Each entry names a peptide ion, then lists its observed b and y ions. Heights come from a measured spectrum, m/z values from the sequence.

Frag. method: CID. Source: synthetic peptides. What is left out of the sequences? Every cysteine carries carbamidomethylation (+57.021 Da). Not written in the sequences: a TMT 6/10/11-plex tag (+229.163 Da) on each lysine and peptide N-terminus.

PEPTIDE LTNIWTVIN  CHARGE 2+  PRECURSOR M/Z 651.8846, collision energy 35
246.145 = 29 [y2]
446.261 = 12 [y4]
632.340 = 12 [y5]
671.429 = 12 [b4]
857.508 = 18 [b5]
958.556 = 18 [b6]
1057.624 = 100 [b7]

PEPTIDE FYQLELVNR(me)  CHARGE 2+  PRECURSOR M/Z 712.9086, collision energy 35
303.178 = 6 [y2]
377.239 = 84 [b1]
379.232 = 7 [y6(2+)]
402.246 = 9 [y3]
443.261 = 2 [y7(2+)]
515.330 = 96 [y4]
524.793 = 3 [y8(2+)]
540.302 = 62 [b2]
644.373 = 31 [y5]
668.361 = 90 [b3]
757.457 = 38 [y6]
781.445 = 37 [b4]
885.515 = 46 [y7]
910.487 = 100 [b5]
1023.571 = 44 [b6]
1048.579 = 46 [y8]
1122.640 = 25 [b7]
1236.683 = 16 [b8]

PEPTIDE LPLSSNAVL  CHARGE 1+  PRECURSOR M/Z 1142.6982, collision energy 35
343.254 = 7 [b1]
440.307 = 2 [b2]
553.391 = 19 [b3]
640.423 = 12 [b4]
727.455 = 10 [b5]
800.451 = 41 [y8]
841.498 = 37 [b6]
912.535 = 85 [b7]
1011.604 = 100 [b8]

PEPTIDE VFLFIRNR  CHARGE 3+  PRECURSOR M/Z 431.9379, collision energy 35
175.119 = 28 [y1]
223.135 = 1 [y3(2+)]
279.677 = 10 [y4(2+)]
289.162 = 20 [y2]
329.239 = 20 [b1]
353.211 = 12 [y5(2+)]
409.753 = 9 [y6(2+)]
445.263 = 5 [y3]
476.307 = 81 [b2]
483.288 = 37 [y7(2+)]
503.326 = 22 [b6(2+)]
558.347 = 5 [y4]
560.347 = 46 [b7(2+)]
589.391 = 100 [b3]
705.415 = 4 [y5]
736.460 = 37 [b4]
849.544 = 4 [b5]
965.568 = 1 [y7]